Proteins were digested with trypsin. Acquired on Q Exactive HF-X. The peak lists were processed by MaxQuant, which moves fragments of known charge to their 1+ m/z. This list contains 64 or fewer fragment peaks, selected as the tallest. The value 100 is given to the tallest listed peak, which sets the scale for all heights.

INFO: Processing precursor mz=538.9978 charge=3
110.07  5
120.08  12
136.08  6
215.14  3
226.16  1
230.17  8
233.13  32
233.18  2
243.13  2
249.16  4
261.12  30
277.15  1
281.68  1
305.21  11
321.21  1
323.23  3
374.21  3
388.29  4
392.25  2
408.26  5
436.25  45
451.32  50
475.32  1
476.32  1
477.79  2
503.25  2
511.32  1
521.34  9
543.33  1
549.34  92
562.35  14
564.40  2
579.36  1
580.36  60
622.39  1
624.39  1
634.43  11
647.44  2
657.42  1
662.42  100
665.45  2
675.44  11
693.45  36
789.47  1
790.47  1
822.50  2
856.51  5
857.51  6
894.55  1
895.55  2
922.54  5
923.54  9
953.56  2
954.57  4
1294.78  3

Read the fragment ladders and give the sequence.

Precursor at m/z 538.9978 and 3+, hence neutral mass 1613.972 Da.

y ions: C-terminus first, starting mass water plus a proton (19.018):
y1 451.32: +432.30 = K(+304.21)
y2 580.36: +129.04 = E
y3 693.45: +113.09 = L/I
y4 856.51: +163.06 = Y
y5 953.56: +97.05 = P
Between the last y ion and the whole peptide (MH+): 661.42 = a gap, left open

b series, reading in from the N-terminus, initial value a proton (1.007):
b1 436.25: +435.24 = M with the terminal +304.21
b2 549.34: +113.09 = L/I
b3 662.42: +113.08 = L/I
b5 922.54: +260.12 = a gap that may be L/I + M(+15.99), or P + Y (this step gives no order)
Last b ion to MH+ minus water: 674.43 = a gap, left open

The matched peptide is [TMTpro]-MLIPYIEK[TMTpro], calculated mass 1613.971 Da. These steps cannot tell L from I.

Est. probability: 0.99
Annotated peaks: {"136.08": "Y immonium", "215.14": "internal IE-CO", "226.16": "y1++", "233.13": "internal PY-CO", "243.13": "internal IE", "249.16": "internal YI-CO", "261.12": "internal PY", "277.15": "internal YI", "281.68": "y2-H2O++", "305.21": "intact tag", "374.21": "internal IPY", "408.26": "a1", "436.25": "b1", "451.32": "y1", "503.25": "internal PYIE", "521.34": "a2", "549.34": "b2", "562.35": "y2-H2O", "580.36": "y2", "634.43": "a3", "662.42": "b3", "675.44": "y3-H2O", "693.45": "y3", "856.51": "y4", "894.55": "a5", "922.54": "b5", "953.56": "y5"}